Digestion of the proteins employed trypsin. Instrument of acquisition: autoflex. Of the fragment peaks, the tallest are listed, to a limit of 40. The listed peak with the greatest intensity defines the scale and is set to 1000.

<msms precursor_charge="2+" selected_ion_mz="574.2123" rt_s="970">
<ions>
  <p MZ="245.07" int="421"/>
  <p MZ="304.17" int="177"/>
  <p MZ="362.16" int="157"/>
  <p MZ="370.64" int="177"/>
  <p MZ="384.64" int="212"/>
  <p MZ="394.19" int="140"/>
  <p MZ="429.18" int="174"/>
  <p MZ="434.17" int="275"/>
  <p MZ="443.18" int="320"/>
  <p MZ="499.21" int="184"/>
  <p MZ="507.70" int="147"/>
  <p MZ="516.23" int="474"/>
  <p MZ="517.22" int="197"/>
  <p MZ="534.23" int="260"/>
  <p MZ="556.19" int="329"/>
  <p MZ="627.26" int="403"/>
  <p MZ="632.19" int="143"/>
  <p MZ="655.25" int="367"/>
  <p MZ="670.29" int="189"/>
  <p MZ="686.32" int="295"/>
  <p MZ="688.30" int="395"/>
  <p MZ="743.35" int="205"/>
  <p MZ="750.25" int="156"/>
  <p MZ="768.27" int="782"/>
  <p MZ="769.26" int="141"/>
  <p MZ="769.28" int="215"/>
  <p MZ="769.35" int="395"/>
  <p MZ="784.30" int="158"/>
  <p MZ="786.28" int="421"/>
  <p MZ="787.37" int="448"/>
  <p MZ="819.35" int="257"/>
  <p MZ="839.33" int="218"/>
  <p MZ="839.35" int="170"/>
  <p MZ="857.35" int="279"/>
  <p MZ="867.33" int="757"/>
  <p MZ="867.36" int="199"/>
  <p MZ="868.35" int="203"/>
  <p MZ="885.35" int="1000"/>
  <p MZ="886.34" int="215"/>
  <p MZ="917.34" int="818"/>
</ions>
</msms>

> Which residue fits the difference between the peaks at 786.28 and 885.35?
It works out to 99.07, which fits valine (V) (residue mass 99.07).

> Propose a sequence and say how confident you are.
ETPHS(ph)PGVED [confident]

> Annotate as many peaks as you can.
245.07: y2-H2O, 362.16: y3, 384.64: b7-H2O++, 394.19: b8-H3PO4++, 434.17: b8-H2O++, 443.18: b8++, 507.70: b9++, 516.23: y5, 534.23: b5-H3PO4, 556.19: int. PHS(ph)PG, 655.25: int. PHS(ph)PGV, 688.30: b7-H3PO4, 768.27: b7-H2O, 786.28: b7, 787.37: b8-H3PO4, 819.35: y8-H3PO4, 867.33: b8-H2O, 885.35: b8, 917.34: y8